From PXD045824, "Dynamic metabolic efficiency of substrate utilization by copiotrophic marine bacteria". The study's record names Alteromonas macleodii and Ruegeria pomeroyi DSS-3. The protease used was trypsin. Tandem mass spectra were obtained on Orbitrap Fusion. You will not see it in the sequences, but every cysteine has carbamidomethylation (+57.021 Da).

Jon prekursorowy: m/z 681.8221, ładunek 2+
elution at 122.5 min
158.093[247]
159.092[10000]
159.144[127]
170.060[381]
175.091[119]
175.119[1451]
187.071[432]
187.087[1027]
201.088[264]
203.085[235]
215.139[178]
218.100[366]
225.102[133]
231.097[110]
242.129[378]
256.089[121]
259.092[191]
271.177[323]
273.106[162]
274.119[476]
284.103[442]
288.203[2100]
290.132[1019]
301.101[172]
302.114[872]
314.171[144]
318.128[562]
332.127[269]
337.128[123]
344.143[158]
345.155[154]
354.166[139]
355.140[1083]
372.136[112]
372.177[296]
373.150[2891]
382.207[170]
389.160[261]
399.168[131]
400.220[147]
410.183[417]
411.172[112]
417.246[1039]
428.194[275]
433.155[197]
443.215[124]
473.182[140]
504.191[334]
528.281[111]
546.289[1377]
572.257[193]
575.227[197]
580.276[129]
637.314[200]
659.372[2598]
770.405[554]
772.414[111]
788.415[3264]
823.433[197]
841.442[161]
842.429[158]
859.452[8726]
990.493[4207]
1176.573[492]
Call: ADWMAELEEIR
Certainty: 99%
Monoisotopic mass: 1361.6286 Da
Precursor error: +0.8 ppm
Cleavages seen: 9 of 10
Source protein: Aromatic amino acid aminotransferase (tyrB, Q5LM44)
Location: 302-312
Fragment matches: 158.093 -> y_1-NH3, 159.092 -> imm W, 175.091 -> internal MA-CO, 175.119 -> y_1, 187.071 -> b_2, 201.088 -> internal AE, 203.085 -> internal MA, 231.097 -> internal EE-CO, 259.092 -> internal EE, 271.177 -> y_2-NH3, 274.119 -> internal DW-CO, 288.203 -> y_2, 290.132 -> internal WM-CO, 302.114 -> internal DW, 314.171 -> internal AEL, 318.128 -> internal WM, 332.127 -> internal MAE, 345.155 -> a_3, 354.166 -> internal ELE-H2O, 355.140 -> b_3-H2O, 372.177 -> internal ELE, 373.150 -> b_3, 400.220 -> y_3-NH3, 417.246 -> y_3, 433.155 -> internal DWM, 443.215 -> internal AELE, 504.191 -> b_4, 528.281 -> y_4-H2O, 546.289 -> y_4, 575.227 -> b_5, 580.276 -> y_9-NH3 2+, 659.372 -> y_5, 770.405 -> y_6-H2O, 788.415 -> y_6, 841.442 -> y_7-H2O, 842.429 -> y_7-NH3, 859.452 -> y_7, 990.493 -> y_8, 1176.573 -> y_9